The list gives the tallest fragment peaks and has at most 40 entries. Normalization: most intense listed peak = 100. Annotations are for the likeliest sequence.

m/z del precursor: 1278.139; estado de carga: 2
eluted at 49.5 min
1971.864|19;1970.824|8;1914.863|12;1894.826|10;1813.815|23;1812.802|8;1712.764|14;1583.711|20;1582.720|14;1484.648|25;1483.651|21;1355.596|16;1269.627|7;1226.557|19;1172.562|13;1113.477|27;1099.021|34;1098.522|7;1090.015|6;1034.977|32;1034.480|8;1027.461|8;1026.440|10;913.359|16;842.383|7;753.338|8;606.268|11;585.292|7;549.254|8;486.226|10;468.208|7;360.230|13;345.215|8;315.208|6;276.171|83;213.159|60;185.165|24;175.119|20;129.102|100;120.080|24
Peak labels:
m/z 175.119: y(1) +R
m/z 549.254: y(5)
m/z 606.268: y(6) +G
m/z 753.338: y(7) +F
m/z 913.359: y(8) +C[+57.0215]
m/z 1026.440: y(9) +L
m/z 1113.477: y(10) +S
m/z 1226.557: y(11) +L
m/z 1355.596: y(12) +E
m/z 1483.651: y(13) +Q
m/z 1582.720: y(14) +V
m/z 1812.802: y(16) +TE
m/z 1034.480: y(19)++ +PGT
m/z 1098.522: y(20)++ +K
m/z 213.159: b(2) +VL
m/z 360.230: b(3) +F
m/z 1090.015: y(20)-NH3++
m/z 185.165: a(2)
m/z 1269.627: precursor-NH3++
m/z 276.171: int FK
m/z 120.080: imm(F)
m/z 1484.648: y(13) 13C
m/z 1583.711: y(14) 13C
Leading candidate: VLFKPGTTEVQELSLC[+57.0215]FGGMADR (99%)
Modifications: carbamidomethylation on C16
Bond coverage: 15 of 22
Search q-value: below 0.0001
Precursor neutral mass: 2554.263 Da
Residues the ladder does not order: V1-L2, P5-T7, T8-E9, G19-D22

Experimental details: Sample source (organism): Mus musculus. Experimental condition: material: liver; extract: carbamyl-lysine peptide immunoenrichment. Protease: trypsin. The peptide ions were fragmented by HCD; the mass spectrometer was Orbitrap Fusion Lumos.